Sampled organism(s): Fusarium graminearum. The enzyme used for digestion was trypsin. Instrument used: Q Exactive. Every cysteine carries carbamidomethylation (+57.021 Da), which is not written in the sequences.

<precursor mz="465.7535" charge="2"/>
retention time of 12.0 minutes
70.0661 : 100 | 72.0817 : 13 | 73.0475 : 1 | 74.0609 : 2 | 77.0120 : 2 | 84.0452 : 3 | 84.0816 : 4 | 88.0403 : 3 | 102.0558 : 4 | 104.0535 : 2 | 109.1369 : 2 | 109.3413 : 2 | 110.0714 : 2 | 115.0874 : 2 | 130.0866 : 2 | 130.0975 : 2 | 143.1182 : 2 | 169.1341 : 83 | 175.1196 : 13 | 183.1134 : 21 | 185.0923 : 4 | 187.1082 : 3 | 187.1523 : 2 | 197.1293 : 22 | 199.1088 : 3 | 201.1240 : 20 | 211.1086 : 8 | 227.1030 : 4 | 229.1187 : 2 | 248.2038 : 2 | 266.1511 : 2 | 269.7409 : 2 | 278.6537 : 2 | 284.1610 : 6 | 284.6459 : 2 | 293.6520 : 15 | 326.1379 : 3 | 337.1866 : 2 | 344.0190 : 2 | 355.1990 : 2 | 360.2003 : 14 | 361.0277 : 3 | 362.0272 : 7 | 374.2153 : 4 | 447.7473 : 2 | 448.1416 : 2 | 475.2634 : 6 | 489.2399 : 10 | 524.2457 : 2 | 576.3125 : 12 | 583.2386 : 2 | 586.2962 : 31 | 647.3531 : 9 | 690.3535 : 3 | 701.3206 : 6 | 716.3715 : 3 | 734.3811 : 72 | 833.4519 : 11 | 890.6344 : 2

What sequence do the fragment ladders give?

The uncharged mass of the precursor at m/z 465.7535 (2+) is 929.492 Da.

Stepping through the y ions from the C-terminus, beginning from water plus a proton (19.018):
y1 175.1196: +156.1018 = R
y(n) 374.2153: +199.0957 = possibly A + Q (order not shown)
y(n) 475.2634: +101.0481 = T
y(n) 576.3125: +101.0491 = T
y(n) 647.3531: +71.0406 = A
y(n) 734.3811: +87.0280 = S
y(n) 833.4519: +99.0708 = V
From the end of the y ladder to the whole peptide (MH+): 97.05 = P

b series, N-terminal residue first, counted from a proton (1.007):
b2 197.1293: +196.1220 = possibly P + V (order not shown)
b3 284.1610: +87.0317 = S
b4 355.1990: +71.0380 = A

Sequence with mass gaps: PVSATT[199.0957 Da]R.

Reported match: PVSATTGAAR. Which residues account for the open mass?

199.0957 = GAA (calculated 199.096)
Calculated mass 929.493 Da; observed 929.492 Da.

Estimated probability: 99%
Peak annotations:
70.0661 immonium P
169.1341 a2
734.3811 y8
197.1293 b2
72.0817 immonium V
175.1196 y1
576.3125 y6
833.4519 y9
647.3531 y7
284.1610 b3
475.2634 y5
374.2153 y4
716.3715 y8-H2O
187.1082 internal VS
355.1990 b4
266.1511 b3-H2O
337.1866 b4-H2O
74.0609 immonium T